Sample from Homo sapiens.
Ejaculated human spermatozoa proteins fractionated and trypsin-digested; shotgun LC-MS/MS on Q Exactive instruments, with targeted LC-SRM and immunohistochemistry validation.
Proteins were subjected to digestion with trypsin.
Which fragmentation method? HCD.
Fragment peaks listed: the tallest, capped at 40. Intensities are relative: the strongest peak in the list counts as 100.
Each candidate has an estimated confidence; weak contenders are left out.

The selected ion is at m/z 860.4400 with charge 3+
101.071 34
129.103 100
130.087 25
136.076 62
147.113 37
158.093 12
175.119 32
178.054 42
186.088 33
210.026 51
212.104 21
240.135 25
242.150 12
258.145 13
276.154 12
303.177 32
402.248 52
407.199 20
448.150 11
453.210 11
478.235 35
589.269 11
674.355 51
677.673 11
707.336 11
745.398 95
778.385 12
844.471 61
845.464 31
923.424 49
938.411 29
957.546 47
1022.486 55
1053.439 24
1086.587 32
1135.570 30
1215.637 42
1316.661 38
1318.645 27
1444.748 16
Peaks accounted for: 101.071 Imm-Q, 136.076 Imm-Y, 158.093 y1-NH3+, 175.119 y1+, 186.088 int. QG, 240.135 b2-NH3+, 242.150 int. LQ, 258.145 int. KQ(+0.98), 303.177 y2+, 453.210 b9-H2O++, 674.355 y5+, 745.398 y6+, 844.471 y7+, 923.424 b9+, 957.546 y8+, 1022.486 b10+, 1086.587 y9+, 1135.570 b11+, 1215.637 y10+, 1316.661 y11+, 1444.748 y12+
Plausible peptides: {"KQGGSQSSYVLQTEELVANKQ(+0.98)QR": "medium, 65%", "KQGGSQSSYVLQTEELVAN(+0.98)KQQR": "very low, 30%"}
The site of the modification is ambiguous.
Taxon: Homo sapiens; Observed mass: 2578.298 Da